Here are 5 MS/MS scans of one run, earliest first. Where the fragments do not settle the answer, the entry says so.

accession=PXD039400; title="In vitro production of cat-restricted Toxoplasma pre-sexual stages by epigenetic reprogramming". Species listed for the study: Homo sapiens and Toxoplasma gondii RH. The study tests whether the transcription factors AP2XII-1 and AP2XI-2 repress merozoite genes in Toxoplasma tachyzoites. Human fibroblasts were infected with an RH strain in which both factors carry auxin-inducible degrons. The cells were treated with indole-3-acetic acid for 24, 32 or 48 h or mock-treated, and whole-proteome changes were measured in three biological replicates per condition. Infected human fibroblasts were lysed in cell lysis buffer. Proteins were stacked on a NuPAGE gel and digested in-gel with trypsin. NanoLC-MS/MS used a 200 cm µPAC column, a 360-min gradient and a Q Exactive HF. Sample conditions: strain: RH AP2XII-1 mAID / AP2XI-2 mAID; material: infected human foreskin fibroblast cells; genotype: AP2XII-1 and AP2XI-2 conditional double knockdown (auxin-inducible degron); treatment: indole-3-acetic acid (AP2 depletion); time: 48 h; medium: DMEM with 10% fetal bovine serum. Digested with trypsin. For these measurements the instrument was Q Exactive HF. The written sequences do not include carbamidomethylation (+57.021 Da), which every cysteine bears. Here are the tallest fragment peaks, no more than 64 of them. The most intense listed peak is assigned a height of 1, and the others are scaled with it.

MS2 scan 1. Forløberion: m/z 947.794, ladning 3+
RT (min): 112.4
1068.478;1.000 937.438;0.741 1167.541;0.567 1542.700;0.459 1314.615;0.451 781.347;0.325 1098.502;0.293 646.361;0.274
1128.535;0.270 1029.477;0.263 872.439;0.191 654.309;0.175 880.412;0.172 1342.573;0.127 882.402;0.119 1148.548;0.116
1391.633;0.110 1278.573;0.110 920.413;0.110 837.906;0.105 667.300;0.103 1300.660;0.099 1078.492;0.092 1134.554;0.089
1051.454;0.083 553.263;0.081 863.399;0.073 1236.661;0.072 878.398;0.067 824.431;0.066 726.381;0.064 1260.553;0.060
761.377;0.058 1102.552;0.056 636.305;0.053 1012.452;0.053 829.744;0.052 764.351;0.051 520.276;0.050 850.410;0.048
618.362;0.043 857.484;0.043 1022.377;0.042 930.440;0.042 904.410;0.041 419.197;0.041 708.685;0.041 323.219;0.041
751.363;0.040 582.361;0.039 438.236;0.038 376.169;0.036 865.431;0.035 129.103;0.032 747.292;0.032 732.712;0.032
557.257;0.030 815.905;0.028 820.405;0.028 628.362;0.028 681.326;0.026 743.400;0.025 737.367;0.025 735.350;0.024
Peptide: KVIM[Oxidation]SAPPKDDTPMFVMGVNNDQYK
Assignment confidence: 99%
Explained intensity: 66%; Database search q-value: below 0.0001; Order not shown by the fragments: K1-A6, P8-T12, P13-M14, Q23-K25
Explained peaks: 438.236 (y3); 553.263 (y4); 667.300 (y5); 781.347 (y6); 880.412 (y7); 937.438 (y8); 1068.478 (y9); 1167.541 (y10); 1314.615 (y11); 1542.700 (y13); 1098.502 (y19(2+)); 646.361 (b6); 743.400 (b7); 837.906 (b15(2+)); 129.103 (y1-H2O); 863.399 (y7-NH3); 920.413 (y8-NH3); 1051.454 (y9-NH3); 582.361 (b6-CH4SO); 726.381 (b7-NH3); 618.362 (a6); 376.169 (PMF internal); 419.197 (IM[Oxidation]SA internal); 557.257 (PKDDT internal); 654.309 (PPKDDT internal)

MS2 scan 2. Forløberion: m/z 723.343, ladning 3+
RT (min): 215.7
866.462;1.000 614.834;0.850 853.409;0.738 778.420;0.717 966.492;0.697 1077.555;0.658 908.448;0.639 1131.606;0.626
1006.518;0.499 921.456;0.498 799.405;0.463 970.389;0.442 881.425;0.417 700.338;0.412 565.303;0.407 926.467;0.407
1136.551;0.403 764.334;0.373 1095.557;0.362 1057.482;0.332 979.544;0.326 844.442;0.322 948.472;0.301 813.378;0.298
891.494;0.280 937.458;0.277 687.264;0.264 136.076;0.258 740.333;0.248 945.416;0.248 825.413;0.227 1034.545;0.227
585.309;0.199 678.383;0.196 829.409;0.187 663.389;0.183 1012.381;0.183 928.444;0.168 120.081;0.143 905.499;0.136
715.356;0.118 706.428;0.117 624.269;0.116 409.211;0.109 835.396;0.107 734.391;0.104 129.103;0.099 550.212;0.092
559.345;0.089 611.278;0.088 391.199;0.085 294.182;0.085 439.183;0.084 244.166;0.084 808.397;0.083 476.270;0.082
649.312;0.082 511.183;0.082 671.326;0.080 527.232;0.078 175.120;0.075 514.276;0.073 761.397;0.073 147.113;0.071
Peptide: FADDPYTESYISTIGVDFK
Assignment confidence: 90%
Explained intensity: 16%; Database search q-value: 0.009; Order not shown by the fragments: F1-Y10, S12-T13, G15-V16
Explained peaks: 147.113 (y1); 294.182 (y2); 409.211 (y3); 565.303 (y5); 678.383 (y6); 866.462 (y8); 979.544 (y9); 129.103 (y1-H2O); 391.199 (y3-H2O); 120.081 (imm(F)); 136.076 (imm(Y))

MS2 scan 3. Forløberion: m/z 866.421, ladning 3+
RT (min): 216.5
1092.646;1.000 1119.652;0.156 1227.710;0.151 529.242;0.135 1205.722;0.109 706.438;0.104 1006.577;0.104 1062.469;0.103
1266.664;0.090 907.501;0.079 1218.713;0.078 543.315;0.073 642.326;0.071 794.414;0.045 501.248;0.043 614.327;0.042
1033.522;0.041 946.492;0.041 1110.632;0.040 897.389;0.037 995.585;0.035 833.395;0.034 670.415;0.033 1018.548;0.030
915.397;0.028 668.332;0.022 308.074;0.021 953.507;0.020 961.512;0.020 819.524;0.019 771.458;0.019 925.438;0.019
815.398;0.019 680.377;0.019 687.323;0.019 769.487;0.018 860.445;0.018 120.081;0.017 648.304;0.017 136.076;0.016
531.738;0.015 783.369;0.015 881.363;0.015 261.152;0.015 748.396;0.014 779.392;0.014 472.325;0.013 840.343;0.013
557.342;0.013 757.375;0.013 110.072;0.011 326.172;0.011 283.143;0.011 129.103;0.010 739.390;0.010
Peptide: YCEDESRTYLGMSTLRDLIFK
Assignment confidence: 25%
Explained peaks: 1092.646 (y9); 907.501 (y15(2+)); 129.103 (y1-H2O); 120.081 (imm(F)); 136.076 (imm(Y))

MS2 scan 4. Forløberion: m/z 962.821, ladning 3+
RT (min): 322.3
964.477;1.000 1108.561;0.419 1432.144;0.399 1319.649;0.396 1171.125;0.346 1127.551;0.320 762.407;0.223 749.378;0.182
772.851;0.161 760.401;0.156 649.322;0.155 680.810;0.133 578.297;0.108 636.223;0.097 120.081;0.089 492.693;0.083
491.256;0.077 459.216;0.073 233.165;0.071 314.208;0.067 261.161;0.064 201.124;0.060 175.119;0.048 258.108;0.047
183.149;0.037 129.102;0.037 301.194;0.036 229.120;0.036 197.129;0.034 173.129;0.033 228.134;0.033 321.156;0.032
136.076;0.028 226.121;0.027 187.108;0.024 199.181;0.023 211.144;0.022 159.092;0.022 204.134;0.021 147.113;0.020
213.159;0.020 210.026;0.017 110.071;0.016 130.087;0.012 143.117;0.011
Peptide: LFSSTVSQEWEKENLFAQLASWTGK
Assignment confidence: 90%
Explained intensity: 25%; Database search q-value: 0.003; Order not shown by the fragments: L1-F2, S3-L15, F16-Q18, W22-T23
Explained peaks: 147.113 (y1); 204.134 (y2); 491.256 (y4); 578.297 (y5); 649.322 (y6); 762.407 (y7); 1108.561 (y10); 261.161 (b2); 129.102 (y1-H2O); 130.087 (y1-NH3); 187.108 (y2-NH3); 233.165 (a2); 120.081 (imm(F)); 159.092 (imm(W))

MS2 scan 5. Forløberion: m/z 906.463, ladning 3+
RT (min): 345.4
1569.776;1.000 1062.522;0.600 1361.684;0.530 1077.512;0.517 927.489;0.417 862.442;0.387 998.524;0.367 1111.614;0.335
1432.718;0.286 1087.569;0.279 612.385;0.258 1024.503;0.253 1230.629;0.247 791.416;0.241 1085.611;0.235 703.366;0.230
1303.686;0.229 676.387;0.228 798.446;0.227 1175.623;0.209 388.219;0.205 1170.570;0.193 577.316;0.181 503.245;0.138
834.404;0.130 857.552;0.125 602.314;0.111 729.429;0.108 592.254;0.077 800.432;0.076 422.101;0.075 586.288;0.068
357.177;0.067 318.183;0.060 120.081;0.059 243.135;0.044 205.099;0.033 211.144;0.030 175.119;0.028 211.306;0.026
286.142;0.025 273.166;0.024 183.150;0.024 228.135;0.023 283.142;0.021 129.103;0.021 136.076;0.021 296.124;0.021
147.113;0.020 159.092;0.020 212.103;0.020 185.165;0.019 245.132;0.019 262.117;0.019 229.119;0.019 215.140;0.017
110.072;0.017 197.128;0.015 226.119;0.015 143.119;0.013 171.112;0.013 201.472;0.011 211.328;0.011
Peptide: FGIVEGLMTTVHAMTANQLTVDGPSK
Assignment confidence: 90%
Explained intensity: 39%; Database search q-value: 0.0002; Order not shown by the fragments: F1-G2, V4-V11, T15-L19, G23-S25
Explained peaks: 147.113 (y1); 388.219 (y4); 503.245 (y5); 602.314 (y6); 703.366 (y7); 1230.629 (y12); 1361.684 (y13); 1432.718 (y14); 1569.776 (y15); 205.099 (b2); 318.183 (b3); 129.103 (y1-H2O); 798.446 (y8-H2O); 927.489 (y9-NH3); 286.142 (VEG internal); 110.072 (imm(H)); 120.081 (imm(F))